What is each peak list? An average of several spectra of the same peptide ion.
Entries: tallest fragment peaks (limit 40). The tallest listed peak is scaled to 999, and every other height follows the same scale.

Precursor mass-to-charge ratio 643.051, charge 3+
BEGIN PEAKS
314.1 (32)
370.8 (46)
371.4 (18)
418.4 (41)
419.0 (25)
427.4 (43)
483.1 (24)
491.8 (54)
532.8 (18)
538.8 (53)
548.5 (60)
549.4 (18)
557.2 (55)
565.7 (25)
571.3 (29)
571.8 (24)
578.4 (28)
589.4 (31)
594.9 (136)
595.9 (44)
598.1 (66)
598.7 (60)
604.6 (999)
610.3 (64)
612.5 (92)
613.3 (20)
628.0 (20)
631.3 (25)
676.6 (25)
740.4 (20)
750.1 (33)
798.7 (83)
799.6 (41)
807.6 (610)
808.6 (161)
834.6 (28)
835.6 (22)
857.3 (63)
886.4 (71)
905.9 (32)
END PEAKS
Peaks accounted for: 314.1 is y(3) +PVV; 740.4 is b(6); 491.8 is b(8)++ +LE; 548.5 is b(9)++ +L; 676.6 is b(11)++ +KK; 750.1 is b(12)++ +F; 807.6 is b(13)++ +D; 798.7 is b(13)-H2O++; 612.5 is b(10)++ or b(5)
Interpretation: RTKPEKLELKKFDPVV
How sure: firm, 99%
Alternative assignments: n/a
Modified residues: none
Theoretical neutral mass: 1926.1302 Da
Explained intensity: 30%
Cleavages seen: 6 of 15
From protein: Large ribosomal subunit protein bL33 (rpmG, P0A7N9)
Location: 28-43
Taxon: Escherichia coli

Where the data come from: The sample was prepared from Escherichia coli. Peptide fragmentation: CID. Fragment m/z values are accurate only to about 0.5.